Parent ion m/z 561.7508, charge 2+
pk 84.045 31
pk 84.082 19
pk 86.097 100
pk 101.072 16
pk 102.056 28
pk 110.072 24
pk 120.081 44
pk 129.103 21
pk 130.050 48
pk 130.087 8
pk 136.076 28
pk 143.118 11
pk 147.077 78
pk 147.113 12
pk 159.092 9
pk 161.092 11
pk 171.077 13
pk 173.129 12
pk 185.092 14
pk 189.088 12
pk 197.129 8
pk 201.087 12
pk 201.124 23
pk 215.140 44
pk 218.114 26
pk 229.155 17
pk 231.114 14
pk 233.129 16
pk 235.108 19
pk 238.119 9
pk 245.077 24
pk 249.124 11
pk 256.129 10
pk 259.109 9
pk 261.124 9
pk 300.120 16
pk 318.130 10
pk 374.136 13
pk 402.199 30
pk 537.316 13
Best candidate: EFDELSPSAQ (confidence 0.55); another sequence or form (confidence 0.45)
Precursor neutral mass: 1121.487 Da
Interpreted peaks: y1 147.077; y2 218.114; y4 402.199; y1-NH3 130.050; y2-NH3 201.087; b2-H2O 259.109; b3-H2O 374.136; a1 102.056; a2 249.124; internal-LS-CO 173.129; internal-SP 185.092; internal-LS 201.124; internal-PSA-H2O 238.119; internal-DE 245.077; internal-PSA 256.129; immonium E-H2O 84.045; immonium L/I 86.097; immonium Q 101.072; immonium F 120.081

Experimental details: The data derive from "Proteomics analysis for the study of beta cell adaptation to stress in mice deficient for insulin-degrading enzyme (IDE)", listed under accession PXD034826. Origin (species): Mus musculus. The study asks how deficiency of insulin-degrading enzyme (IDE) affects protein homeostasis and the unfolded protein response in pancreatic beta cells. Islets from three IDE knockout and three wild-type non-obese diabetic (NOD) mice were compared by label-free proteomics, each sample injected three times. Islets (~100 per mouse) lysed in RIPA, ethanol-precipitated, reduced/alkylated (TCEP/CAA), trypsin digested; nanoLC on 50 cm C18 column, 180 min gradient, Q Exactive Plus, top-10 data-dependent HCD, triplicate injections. Recorded for this sample: strain: NOD; material: pancreatic islets. Peptides were generated by digestion with trypsin. Peaks come from MaxQuant's processed lists, in which most multiply charged fragments are given as 1+.